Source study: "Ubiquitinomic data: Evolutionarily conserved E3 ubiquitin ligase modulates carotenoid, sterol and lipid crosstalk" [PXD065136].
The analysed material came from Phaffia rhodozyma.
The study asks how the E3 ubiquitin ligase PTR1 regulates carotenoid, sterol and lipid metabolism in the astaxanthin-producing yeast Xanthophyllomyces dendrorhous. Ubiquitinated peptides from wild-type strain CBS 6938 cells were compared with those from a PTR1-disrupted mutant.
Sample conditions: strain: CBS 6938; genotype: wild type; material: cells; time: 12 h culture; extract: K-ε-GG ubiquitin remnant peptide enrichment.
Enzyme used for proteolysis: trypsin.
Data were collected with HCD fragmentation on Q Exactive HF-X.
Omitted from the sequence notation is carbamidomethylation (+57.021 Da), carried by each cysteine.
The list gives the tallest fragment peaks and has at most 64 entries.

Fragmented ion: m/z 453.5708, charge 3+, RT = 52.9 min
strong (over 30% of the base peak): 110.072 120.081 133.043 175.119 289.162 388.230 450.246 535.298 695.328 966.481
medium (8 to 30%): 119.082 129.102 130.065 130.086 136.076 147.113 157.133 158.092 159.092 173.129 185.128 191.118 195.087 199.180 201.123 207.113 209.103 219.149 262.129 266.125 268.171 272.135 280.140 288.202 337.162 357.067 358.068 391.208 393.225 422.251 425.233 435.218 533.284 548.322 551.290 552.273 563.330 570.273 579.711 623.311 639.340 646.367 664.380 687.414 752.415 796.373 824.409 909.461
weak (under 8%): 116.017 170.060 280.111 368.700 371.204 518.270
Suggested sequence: IAAHGITCFVNR
Probability correct: 99%
Alternative assignments: none found
Monoisotopic mass: 1357.6925 Da
Mass error: -1.4 ppm
Matched intensity: 69%
Backbone bonds with an ion: 11 of 11
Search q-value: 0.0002
Organism: Phaffia rhodozyma
Residues the ladder does not order: none
Matched peaks: 175.12: y1 | 289.16: y2 | 388.23: y3 | 535.30: y4 | 695.33: y5 | 796.37: y6 | 909.46: y7 | 966.48: y8 | 552.27: y9^2+ | 623.31: y11^2+ | 185.13: b2 | 393.23: b4 | 450.25: b5 | 563.33: b6 | 664.38: b7 | 824.41: b8 | 158.09: y1-NH3 | 272.14: y2-NH3 | 371.20: y3-NH3 | 518.27: y4-NH3 | 646.37: b7-H2O | 157.13: a2 | 422.25: a5 | 195.09: int(HG) | 209.10: int(AH) | 266.13: int(AHG) | 280.14: int(AAH) | 337.16: int(AAHG) | 110.07: immonium H | 120.08: immonium F | 133.04: immonium C(cam)